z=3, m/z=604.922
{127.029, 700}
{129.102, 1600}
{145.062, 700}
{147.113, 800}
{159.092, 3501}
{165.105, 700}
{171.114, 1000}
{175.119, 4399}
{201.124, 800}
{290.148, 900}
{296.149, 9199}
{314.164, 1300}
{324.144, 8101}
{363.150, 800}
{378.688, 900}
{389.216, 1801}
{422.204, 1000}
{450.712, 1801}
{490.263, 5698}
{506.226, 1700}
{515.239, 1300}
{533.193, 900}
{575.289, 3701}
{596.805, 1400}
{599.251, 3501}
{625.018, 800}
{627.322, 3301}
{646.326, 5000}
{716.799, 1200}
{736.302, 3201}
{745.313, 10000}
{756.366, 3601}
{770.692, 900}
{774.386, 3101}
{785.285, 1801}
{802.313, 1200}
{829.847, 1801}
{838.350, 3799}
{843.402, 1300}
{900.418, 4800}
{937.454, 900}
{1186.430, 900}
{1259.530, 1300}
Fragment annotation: 175.119 -> y1 +R | 290.148 -> y2 +D | 389.216 -> y3 +V | 490.263 -> y4 +T | 627.322 -> y5 +H | 314.164 -> y5²⁺ | 756.366 -> y6 +E | 378.688 -> y6²⁺ | 843.402 -> y7 +S | 422.204 -> y7²⁺ | 900.418 -> y8 +G | 450.712 -> y8²⁺ | 716.799 -> y13²⁺ | 745.313 -> y14²⁺ +G | 838.350 -> y15²⁺ +W | 324.144 -> b2 +HW | 785.285 -> b7 | 1186.430 -> b11 | 506.226 -> y9-NH3²⁺ | 736.302 -> y14-H2O²⁺ | 829.847 -> y15-NH3²⁺ | 296.149 -> a2 | 599.251 -> parent-NH3³⁺ | 145.062 -> internal-GS | 201.124 -> internal-TV | 159.092 -> W immonium
Plausible peptides:
- HWGSSDDQGSEHTVDR	secure, 99%
Calculated mass: 1811.7459 Da
Protein's organism: Bos taurus
Measured neutral mass: 1811.744 Da
Order not fixed by the main ion series: S4-D7

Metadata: Species sampled: Mus musculus. Recorded for this sample: material: brain. Protein cleavage by trypsin. The measurements were made on Q Exactive.